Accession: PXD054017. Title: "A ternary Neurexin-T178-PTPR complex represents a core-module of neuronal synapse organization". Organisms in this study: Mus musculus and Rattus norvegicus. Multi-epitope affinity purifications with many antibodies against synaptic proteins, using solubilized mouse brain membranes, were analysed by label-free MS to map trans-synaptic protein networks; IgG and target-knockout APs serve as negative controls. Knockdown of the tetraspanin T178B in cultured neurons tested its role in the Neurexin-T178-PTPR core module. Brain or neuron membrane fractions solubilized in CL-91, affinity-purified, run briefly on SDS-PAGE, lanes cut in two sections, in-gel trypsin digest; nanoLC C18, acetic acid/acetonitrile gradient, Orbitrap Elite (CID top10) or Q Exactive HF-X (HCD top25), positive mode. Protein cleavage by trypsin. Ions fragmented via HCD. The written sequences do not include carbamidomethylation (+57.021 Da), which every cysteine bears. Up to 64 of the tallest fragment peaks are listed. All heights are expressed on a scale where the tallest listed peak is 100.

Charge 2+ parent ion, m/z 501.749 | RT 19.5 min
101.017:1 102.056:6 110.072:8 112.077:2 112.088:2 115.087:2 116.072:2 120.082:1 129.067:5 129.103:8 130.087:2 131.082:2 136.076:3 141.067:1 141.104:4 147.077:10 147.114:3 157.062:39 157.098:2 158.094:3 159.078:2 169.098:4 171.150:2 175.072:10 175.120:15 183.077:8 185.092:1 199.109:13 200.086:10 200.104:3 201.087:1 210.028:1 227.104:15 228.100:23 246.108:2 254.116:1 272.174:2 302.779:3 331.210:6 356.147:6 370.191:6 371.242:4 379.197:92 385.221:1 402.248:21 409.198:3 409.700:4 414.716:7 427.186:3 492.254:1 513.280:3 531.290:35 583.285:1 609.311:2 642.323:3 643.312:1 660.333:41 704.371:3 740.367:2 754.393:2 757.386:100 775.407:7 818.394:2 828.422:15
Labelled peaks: 102.056 -> Imm-E, 112.088 -> Imm-R-NH3, 129.067 -> AG internal, 129.103 -> GV-CO internal, 131.082 -> SA-CO internal, 141.067 -> SA-H2O internal, 141.104 -> AP-CO internal, 147.077 -> a2, 157.062 -> b2-H2O, 157.098 -> GV internal, 158.094 -> y1-NH3, 159.078 -> SA internal, 169.098 -> AP internal, 175.072 -> b2, 175.120 -> y1, 183.077 -> EA-H2O internal, 199.109 -> PE-CO internal, 201.087 -> EA internal, 227.104 -> PE internal, 228.100 -> b3-H2O, 246.108 -> b3, 331.210 -> y3, 356.147 -> PEE internal, 370.191 -> y7-H2O^2, 379.197 -> y7^2, 385.221 -> y4-NH3, 402.248 -> y4, 414.716 -> y8^2, 427.186 -> APEE internal, 513.280 -> y5-H2O, 531.290 -> y5, 642.323 -> y6-H2O, 643.312 -> y6-NH3, 660.333 -> y6, 740.367 -> y7-NH3, 757.386 -> y7, 828.422 -> y8
Best candidate: SSAPEEAGVR
Match probability: 99%
Elemental formula: C40H67N13O17
Calculated monoisotopic mass: 1001.4778 Da
Matched intensity: 87%
Bonds covered: 7 of 9
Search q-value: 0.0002
From protein: C2CD2-like (C2cd2l, F7EUW3)
Residues: 77-86
Protein's organism: Rattus norvegicus
Measured neutral mass: 1001.483 Da
Order not shown by the fragments: G8-V9